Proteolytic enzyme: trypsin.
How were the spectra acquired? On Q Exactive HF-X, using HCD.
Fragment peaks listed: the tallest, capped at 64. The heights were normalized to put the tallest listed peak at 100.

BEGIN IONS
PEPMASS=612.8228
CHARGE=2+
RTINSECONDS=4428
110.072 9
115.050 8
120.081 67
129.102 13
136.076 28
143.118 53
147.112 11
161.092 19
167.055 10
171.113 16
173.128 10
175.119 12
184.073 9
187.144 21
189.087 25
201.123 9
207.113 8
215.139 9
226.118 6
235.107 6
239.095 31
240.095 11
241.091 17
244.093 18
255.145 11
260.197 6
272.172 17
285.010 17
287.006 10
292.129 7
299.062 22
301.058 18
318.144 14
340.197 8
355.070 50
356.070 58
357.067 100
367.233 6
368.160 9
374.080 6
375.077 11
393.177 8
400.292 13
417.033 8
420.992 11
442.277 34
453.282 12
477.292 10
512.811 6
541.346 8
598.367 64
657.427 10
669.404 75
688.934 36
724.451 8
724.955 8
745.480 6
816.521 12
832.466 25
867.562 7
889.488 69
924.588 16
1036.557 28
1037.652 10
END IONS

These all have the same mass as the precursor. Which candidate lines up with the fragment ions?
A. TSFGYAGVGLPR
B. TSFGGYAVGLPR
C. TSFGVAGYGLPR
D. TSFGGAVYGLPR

Selected: A, TSFGYAGVGLPR.

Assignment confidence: 99%
Assigned peaks: {"175.119": "y1", "272.172": "y2", "442.277": "y4", "541.346": "y5", "598.367": "y6", "669.404": "y7", "832.466": "y8", "889.488": "y9", "1036.557": "y10", "189.087": "b2", "393.177": "b4", "255.145": "y2-NH3", "318.144": "b3-H2O", "161.092": "a2", "292.129": "internal SFG", "367.233": "internal VGLP", "368.160": "internal FGY", "120.081": "imm(F)", "136.076": "imm(Y)"}